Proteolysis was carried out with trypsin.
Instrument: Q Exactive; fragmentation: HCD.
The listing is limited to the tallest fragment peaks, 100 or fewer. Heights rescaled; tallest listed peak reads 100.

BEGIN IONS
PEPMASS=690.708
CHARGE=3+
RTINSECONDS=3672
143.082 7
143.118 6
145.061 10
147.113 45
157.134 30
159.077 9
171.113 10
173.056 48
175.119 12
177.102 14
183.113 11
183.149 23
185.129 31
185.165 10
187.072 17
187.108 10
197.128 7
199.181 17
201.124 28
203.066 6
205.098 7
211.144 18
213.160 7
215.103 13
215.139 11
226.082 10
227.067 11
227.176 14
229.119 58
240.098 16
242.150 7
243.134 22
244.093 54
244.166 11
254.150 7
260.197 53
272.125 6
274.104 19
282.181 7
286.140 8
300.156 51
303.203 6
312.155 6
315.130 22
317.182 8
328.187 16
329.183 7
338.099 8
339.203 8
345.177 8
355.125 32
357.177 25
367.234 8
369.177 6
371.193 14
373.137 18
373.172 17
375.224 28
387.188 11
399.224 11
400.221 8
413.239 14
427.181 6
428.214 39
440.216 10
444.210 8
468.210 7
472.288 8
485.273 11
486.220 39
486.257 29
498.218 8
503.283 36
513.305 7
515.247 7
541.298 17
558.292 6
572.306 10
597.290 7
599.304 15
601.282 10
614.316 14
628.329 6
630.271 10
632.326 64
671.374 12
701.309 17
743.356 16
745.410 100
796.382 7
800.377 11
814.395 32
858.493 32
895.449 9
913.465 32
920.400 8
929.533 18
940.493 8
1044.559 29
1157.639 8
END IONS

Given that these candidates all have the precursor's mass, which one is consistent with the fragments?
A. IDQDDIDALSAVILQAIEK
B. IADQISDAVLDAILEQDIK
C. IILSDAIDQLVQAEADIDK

Selected: B, IADQISDAVLDAILEQDIK.

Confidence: firm, 99%
Assignments:
mz,ion
143.118,internal AV-CO
147.113,y1
157.134,a2
159.077,internal AD-CO
171.113,internal AV
183.113,internal IS-H2O
185.129,b2
185.165,internal VL-CO
187.072,internal AD
199.181,internal IL-CO
201.124,internal IS
203.066,internal SD
213.160,internal VL
215.139,internal LE-CO
227.176,internal IL
229.119,internal LD
242.150,internal QI
243.134,internal LE
244.093,internal DQ
260.197,y2
274.104,internal SDA
286.140,internal DAV
300.156,b3
315.130,internal ADQ
328.187,internal VLD
329.183,internal QIS
355.125,internal EQD-H2O
357.177,internal DQI
371.193,internal LEQ
373.137,internal EQD
373.172,internal SDAV
375.224,y3
387.188,internal ISDA
399.224,internal DAVL
400.221,a4
413.239,internal LDAI
428.214,b4
444.210,internal DQIS
485.273,y4-H2O
486.220,internal LEQD
486.257,y4-NH3
503.283,y4
513.305,a5
541.298,b5
614.316,y5-H2O
628.329,b6
632.326,y5
743.356,b7
745.410,y6
796.382,b8-H2O
814.395,b8
858.493,y7
895.449,b9-H2O
913.465,b9
929.533,y8
1044.559,y9
1157.639,y10